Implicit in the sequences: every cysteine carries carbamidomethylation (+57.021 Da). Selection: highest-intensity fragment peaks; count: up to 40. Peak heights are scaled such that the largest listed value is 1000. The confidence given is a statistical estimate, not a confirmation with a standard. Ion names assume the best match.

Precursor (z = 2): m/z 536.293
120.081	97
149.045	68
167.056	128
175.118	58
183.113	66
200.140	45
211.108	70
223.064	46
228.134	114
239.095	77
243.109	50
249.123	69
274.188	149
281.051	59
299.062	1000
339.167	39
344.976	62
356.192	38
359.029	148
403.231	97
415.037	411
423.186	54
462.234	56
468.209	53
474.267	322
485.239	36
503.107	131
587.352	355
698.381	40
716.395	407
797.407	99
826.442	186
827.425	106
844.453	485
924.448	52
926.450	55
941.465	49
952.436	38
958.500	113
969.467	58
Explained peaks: 175.118 is y1 +R; 274.188 is y2 +V; 403.231 is y3 +E; 474.267 is y4 +A; 587.352 is y5 +L; 716.395 is y6 +E; 844.453 is y7 +Q; 958.500 is y8 +N; 228.134 is b2 +LN; 356.192 is b3 +Q; 485.239 is b4 +E; 698.381 is y6-H2O; 826.442 is y7-H2O; 827.425 is y7-NH3; 941.465 is y8-NH3; 211.108 is b2-NH3; 339.167 is b3-NH3; 468.209 is b4-NH3; 200.140 is a2; 243.109 is NQ internal
ID: LNQELAEVR, firm
Monoisotopic mass: 1070.5720 Da
Matched intensity: 50%
Backbone bonds with an ion: 8 of 8
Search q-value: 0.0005
Protein: Upstream stimulatory factor 2 isoform X1 (LOC113495652, A0A7E5VPP0)
Protein positions: 204-212
Organism: Trichoplusia ni
Residues the ladder does not order: none

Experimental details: The study's record names Spodoptera frugiperda and Trichoplusia ni. Conditions of this sample: strain: High Five; material: cells; extract: tryptic peptides, high pH reversed-phase prefractionated; method: MaxQuant Andromeda peak list, HCD FTMS. Enzyme: trypsin. Fragment peaks have been charge-reduced to 1+ wherever their charge could be determined.